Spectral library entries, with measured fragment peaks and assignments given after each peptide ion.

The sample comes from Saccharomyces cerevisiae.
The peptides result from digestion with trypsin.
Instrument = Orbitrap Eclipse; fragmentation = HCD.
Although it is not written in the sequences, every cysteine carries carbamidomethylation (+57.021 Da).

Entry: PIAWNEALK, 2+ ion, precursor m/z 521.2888
* 1565.36 -> I=21
* 997.51 -> I=33
* 972.57 -> I=22
* 944.51 -> I=289 <y8>
* 883.46 -> I=28
* 882.47 -> I=48
* 844.50 -> I=20
* 831.43 -> I=1000 <y7>
* 813.43 -> I=23 <y7-H2O>
* 770.39 -> I=24
* 769.37 -> I=34
* 765.36 -> I=21 <b7-NH3>
* 760.40 -> I=211 <y6>
* 711.35 -> I=29 <b6>
* 685.33 -> I=44
* 668.31 -> I=20
* 667.33 -> I=22
* 640.31 -> I=36
* 625.34 -> I=22
* 582.30 -> I=27 <b5>
* 574.32 -> I=76 <y5>
* 572.24 -> I=48
* 570.83 -> I=23
* 555.21 -> I=28
* 501.21 -> I=52 <int(AWNE)>
* 499.25 -> I=29
* 430.17 -> I=19 <int(WNE)>
* 423.22 -> I=17
* 407.74 -> I=21
* 398.21 -> I=25
* 375.22 -> I=22
* 331.24 -> I=62 <y3>
* 328.19 -> I=16
* 315.13 -> I=41 <int(NEA)>
* 294.18 -> I=16
* 282.18 -> I=100 <b3>
* 282.12 -> I=27
* 263.14 -> I=22
* 262.14 -> I=21
* 260.20 -> I=51 <y2>
* 249.16 -> I=53
* 244.17 -> I=24
* 244.09 -> I=30 <int(NE)>
* 235.14 -> I=40
* 229.12 -> I=17
* 223.97 -> I=13
* 211.14 -> I=171 <b2>
* 207.11 -> I=24
* 201.12 -> I=39
* 199.18 -> I=18
* 198.64 -> I=13
* 185.17 -> I=23
* 185.13 -> I=16 <int(IA)>
* 183.17 -> I=36
* 183.15 -> I=680 <a2>
* 183.11 -> I=18
* 181.64 -> I=64
* 175.12 -> I=19
* 174.49 -> I=13
* 173.13 -> I=19
* 161.09 -> I=21
* 157.13 -> I=15 <int(IA-CO)>
* 156.77 -> I=15
* 156.08 -> I=15
Estimated confidence: very strong

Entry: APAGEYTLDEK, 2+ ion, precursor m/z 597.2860
* 1192.54 -> I=161
* 1122.53 -> I=157 <y10>
* 1025.47 -> I=1000 <y9>
* 954.44 -> I=649 <y8>
* 898.43 -> I=129
* 897.40 -> I=157
* 771.43 -> I=423
* 768.37 -> I=152 <y6>
* 678.99 -> I=118
* 561.77 -> I=815 <y10++>
* 331.80 -> I=130
* 311.14 -> I=114
* 283.14 -> I=176
* 276.15 -> I=177 <y2>
* 258.14 -> I=177 <y2-H2O>
* 226.12 -> I=135 <int(PAG)>
* 181.64 -> I=236
* 181.63 -> I=308
* 173.13 -> I=86
* 169.10 -> I=354 <b2>
Estimated confidence: very strong

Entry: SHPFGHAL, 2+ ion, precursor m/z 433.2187
* 728.44 -> I=52
* 717.35 -> I=71
* 702.38 -> I=94
* 686.37 -> I=34
* 685.35 -> I=75
* 664.35 -> I=102
* 641.34 -> I=469 <y6>
* 623.33 -> I=106
* 615.36 -> I=87
* 602.33 -> I=161
* 590.30 -> I=132
* 588.34 -> I=126
* 572.28 -> I=33
* 554.27 -> I=35
* 544.29 -> I=64 <y5>
* 535.29 -> I=33
* 531.29 -> I=36
* 528.26 -> I=87
* 517.30 -> I=42
* 510.25 -> I=308 <int(PFGHA)>
* 482.25 -> I=122
* 461.25 -> I=51
* 439.21 -> I=225 <int(HPFG)>
* 430.24 -> I=227
* 413.20 -> I=33
* 411.21 -> I=197
* 397.22 -> I=128 <y4>
* 383.68 -> I=33
* 370.15 -> I=64
* 362.18 -> I=58
* 348.17 -> I=58
* 342.16 -> I=38 <int(FGH)>
* 340.20 -> I=99 <y3>
* 332.15 -> I=108 <b6++>
* 321.17 -> I=32 <y6++>
* 319.17 -> I=44
* 318.16 -> I=129
* 302.15 -> I=46 <int(PFG)>
* 278.11 -> I=35
* 266.12 -> I=64 <int(GHA)>
* 263.10 -> I=106
* 244.16 -> I=60
* 235.11 -> I=91
* 233.09 -> I=63
* 225.10 -> I=1000 <b2>
* 223.15 -> I=37
* 218.15 -> I=37
* 217.10 -> I=50
* 209.10 -> I=72
* 208.07 -> I=305
* 207.09 -> I=91 <b2-H2O>
* 197.10 -> I=227 <a2>
* 195.09 -> I=204
* 190.06 -> I=34
* 181.64 -> I=32
* 180.08 -> I=46
* 179.09 -> I=81
* 178.06 -> I=37
* 175.12 -> I=48
* 173.13 -> I=107
* 167.09 -> I=164
* 166.06 -> I=75
* 162.10 -> I=33
* 152.08 -> I=91
Estimated confidence: very strong